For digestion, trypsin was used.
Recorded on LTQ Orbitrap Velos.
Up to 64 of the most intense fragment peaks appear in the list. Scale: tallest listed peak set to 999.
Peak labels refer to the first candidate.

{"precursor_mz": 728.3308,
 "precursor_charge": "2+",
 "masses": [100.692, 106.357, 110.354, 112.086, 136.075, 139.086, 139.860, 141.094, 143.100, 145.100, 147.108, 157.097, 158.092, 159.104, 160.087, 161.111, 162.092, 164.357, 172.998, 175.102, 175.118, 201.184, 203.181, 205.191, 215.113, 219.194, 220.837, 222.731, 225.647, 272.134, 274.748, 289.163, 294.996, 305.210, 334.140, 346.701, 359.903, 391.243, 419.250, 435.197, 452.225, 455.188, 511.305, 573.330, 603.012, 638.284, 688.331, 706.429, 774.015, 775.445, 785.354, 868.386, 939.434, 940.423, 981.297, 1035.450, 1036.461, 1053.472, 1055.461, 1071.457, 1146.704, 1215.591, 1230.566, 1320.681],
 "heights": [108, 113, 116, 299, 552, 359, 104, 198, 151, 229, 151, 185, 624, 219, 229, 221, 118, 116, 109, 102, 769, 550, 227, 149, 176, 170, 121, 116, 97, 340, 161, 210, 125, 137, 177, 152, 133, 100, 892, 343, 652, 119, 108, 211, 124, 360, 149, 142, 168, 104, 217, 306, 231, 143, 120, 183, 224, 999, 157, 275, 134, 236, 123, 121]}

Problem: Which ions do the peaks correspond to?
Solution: y1 175.118, y3 289.163, y4 452.225, y6 638.284, y7 785.354, b1 419.250, y1-NH3 158.092, y2-NH3 215.113, y3-NH3 272.134, y4-NH3 435.197, y8-H3PO4 868.386, y9-H3PO4 939.434, b3-H3PO4 573.330, int(FGE) 334.140, immonium R-NH3 112.086, immonium Y 136.075, intact tag 305.210

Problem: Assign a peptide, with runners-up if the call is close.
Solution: {"(itraq8)-NAT(ph)FGEYGGR": "secure"}

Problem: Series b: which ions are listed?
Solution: b1.

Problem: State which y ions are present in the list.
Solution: y1, y3, y4, y6 and y7.

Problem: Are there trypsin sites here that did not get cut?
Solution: No, none.

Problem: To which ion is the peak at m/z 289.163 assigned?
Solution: The ion y3 gives the peak at m/z 289.163; it corresponds to the last 3 residues (GGR), charge 1+.